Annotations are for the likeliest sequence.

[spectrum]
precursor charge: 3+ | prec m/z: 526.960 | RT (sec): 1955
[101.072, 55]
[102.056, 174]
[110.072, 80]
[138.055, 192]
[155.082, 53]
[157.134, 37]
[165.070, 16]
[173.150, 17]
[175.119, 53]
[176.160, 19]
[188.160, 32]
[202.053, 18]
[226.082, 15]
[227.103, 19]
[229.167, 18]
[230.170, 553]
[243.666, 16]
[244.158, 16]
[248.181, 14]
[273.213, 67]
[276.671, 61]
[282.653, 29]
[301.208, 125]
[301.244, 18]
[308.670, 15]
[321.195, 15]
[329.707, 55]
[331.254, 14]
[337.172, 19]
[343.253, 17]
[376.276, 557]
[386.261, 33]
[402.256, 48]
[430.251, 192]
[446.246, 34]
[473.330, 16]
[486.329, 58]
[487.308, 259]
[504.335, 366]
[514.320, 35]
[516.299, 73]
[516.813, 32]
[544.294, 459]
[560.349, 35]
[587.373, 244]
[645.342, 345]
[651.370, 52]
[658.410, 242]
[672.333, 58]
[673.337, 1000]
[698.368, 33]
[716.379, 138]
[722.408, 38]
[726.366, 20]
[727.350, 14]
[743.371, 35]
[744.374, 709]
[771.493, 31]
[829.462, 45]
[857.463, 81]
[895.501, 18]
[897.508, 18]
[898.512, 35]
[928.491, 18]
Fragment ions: 376.28 [y1]; 504.34 [y2]; 651.37 [y3]; 722.41 [y4]; 301.21 [b1]; 430.25 [b2]; 544.29 [b3]; 673.34 [b4]; 744.37 [b5]; 857.46 [b6]; 928.49 [b7]; 486.33 [y2-H2O]; 487.31 [y2-NH3]; 244.16 [y2-NH3²⁺]; 587.37 [y3-CH4SO]; 658.41 [y4-CH4SO]; 771.49 [y5-CH4SO]; 726.37 [b5-H2O]; 727.35 [b5-NH3]; 273.21 [a1]; 402.26 [a2]; 516.30 [a3]; 645.34 [a4]; 716.38 [a5]; 829.46 [a6]; 101.07 [imm Q]; 102.06 [imm E]; 230.17 [whole tag]
Interpretation: [+229.1629]-AENEALAM[+15.9949]QK[+229.1629] (confidence 99%)
Formula: C61[13C]8H117N15[15N]2O22S
Monoisotopic mass: 1577.8489 Da
Share of listed intensity explained: 83%
Bonds covered: 9 of 9
Protein match: B-cell receptor-associated protein 31 (Bcap31, Q61335)
Location: 204-213
Organism: Mus musculus
Order taken from the database: none

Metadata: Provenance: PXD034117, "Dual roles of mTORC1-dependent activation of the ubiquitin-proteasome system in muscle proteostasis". The sample analysed here came from Mus musculus. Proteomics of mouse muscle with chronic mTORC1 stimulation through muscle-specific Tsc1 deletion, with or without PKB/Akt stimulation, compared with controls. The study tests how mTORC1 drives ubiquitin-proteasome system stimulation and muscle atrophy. Experimental condition: material: skeletal muscle. Peptides were generated by digestion with trypsin. Spectra were acquired on Q Exactive HF.